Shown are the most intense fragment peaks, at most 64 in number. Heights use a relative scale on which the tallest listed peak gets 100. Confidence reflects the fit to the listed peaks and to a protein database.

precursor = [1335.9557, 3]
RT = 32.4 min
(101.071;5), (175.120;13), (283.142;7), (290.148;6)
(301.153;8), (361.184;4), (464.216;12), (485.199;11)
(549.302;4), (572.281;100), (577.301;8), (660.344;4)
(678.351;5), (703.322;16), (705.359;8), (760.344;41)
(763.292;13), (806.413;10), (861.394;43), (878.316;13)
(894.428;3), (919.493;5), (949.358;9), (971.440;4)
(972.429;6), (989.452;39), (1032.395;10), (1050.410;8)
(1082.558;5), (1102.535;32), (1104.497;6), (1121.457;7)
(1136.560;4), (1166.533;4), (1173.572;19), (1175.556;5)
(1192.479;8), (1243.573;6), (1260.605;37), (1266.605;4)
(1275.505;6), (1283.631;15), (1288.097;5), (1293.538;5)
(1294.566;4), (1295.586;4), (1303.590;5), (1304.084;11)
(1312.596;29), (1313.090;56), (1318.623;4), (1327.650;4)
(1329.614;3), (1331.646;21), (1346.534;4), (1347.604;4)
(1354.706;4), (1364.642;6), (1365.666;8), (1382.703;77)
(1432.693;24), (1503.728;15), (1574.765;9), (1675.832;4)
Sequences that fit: {"ATQYLTTDNKFVPGGGTDYDDATAATASALQTGMPNADR": "firm"}
PTMs: none
Calculated mass: 4004.8334 Da
Error: +3.0 ppm
Bonds covered: 23 of 38
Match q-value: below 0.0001
Order taken from the database: A1-Q3, T7-D8, N9-K10, P13-T23, P35-N36
Annotation:
| m/z | ion |
|---|---|
| 175.120 | y(1)+ |
| 290.148 | y(2)+ |
| 361.184 | y(3)+ |
| 572.281 | y(5)+ |
| 703.322 | y(6)+ |
| 760.344 | y(7)+ |
| 861.394 | y(8)+ |
| 989.452 | y(9)+ |
| 1102.535 | y(10)+ |
| 1173.572 | y(11)+ |
| 1260.605 | y(12)+ |
| 1331.646 | y(13)+ |
| 1432.693 | y(14)+ |
| 1503.728 | y(15)+ |
| 1574.765 | y(16)+ |
| 1312.596 | y(27)++ |
| 301.153 | b(3)+ |
| 464.216 | b(4)+ |
| 577.301 | b(5)+ |
| 678.351 | b(6)+ |
| 894.428 | b(8)+ |
| 1136.560 | b(10)+ |
| 1283.631 | b(11)+ |
| 1382.703 | b(12)+ |
| 971.440 | y(9)-H2O+ |
| 972.429 | y(9)-NH3+ |
| 1243.573 | y(12)-NH3+ |
| 1303.590 | y(27)-H2O++ |
| 1304.084 | y(27)-NH3++ |
| 283.142 | b(3)-H2O+ |
| 660.344 | b(6)-H2O+ |
| 1266.605 | b(11)-NH3+ |
| 1365.666 | b(12)-NH3+ |
| 549.302 | a(5)+ |
| 1354.706 | a(12)+ |
| 485.199 | internal PGGGTD |
| 101.071 | imm. Q |
| 1313.090 | y(27)++ isotope |

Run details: Species listed for the study: Nitratidesulfovibrio vulgaris str. Hildenborough and Methanococcus maripaludis S2. The sample: material: whole cells; medium: CCMA medium, anaerobic, 37 °C; time: stationary phase. The digestion used trypsin. Instrument: Orbitrap Exploris 480 (fragmentation by HCD).